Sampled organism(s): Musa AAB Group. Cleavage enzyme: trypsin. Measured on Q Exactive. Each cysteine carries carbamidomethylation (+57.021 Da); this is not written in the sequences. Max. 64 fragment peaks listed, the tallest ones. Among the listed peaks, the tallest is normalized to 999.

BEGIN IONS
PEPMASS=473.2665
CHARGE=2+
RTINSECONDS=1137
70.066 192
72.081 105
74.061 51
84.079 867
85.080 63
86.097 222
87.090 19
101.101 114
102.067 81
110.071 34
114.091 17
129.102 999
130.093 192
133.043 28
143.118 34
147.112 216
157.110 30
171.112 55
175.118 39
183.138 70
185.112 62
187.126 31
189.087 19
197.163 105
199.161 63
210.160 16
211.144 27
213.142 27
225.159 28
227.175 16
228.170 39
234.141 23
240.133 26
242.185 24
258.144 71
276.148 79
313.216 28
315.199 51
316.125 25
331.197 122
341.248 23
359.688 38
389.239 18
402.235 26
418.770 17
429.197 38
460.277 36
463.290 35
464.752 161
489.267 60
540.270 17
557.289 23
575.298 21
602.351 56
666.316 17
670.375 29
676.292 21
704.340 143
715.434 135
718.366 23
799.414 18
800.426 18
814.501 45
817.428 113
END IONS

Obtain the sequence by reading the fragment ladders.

The neutral mass of the precursor (m/z 473.2665, 2+) is 944.518 Da.

y-ion series, C-terminus onward, starting at 19.018 (water plus a proton):
y1 147.112: +128.094 = K
y3 389.239: +242.127 = possibly E + L/I, or K + N
y4 460.277: +71.038 = A
y5 575.298: +115.021 = D
y6 704.340: +129.042 = E
y7 817.428: +113.088 = L/I
End of the y ladder to MH+: 128.10 = K

b-ion series, N-terminus onward, starting at 1.007 (a proton):
b2 242.185: +241.178 = possibly K + L/I
b(n) 557.289: +315.104 = possibly E + W
b(n) 670.375: +113.086 = L/I
b(n) 799.414: +129.039 = E
Mass difference, last b ion to MH+ minus H2O: 128.10 = K

The spectrum is assigned to KIEDAIEK, calculated mass 944.518 Da. Caveat: nothing in these steps tells L from I.

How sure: 0.99
Peaks accounted for: y1 +K = 147.112, y3 +IE = 389.239, y4 +A = 460.277, y5 +D = 575.298, y6 +E = 704.340, y7 +I = 817.428, b2 +KI = 242.185, b5 +EDA = 557.289, b6 +I = 670.375, b7 +E = 799.414, y1-H2O = 129.102, y2-H2O = 258.144, b2-NH3 = 225.159, b5-NH3 = 540.270, p-NH3²⁺ = 464.752, internal-IEDA = 429.197, K-NH3 immonium = 84.079, L/I immonium = 86.097
Probable second peptide in the scan: KVIISAPSK, 2+, precursor 471.80. Ions: b2 = 228.170, y3 = 331.197, y4 = 402.235, y5 = 489.267, y6 = 602.351, y7 = 715.434, y8 = 814.501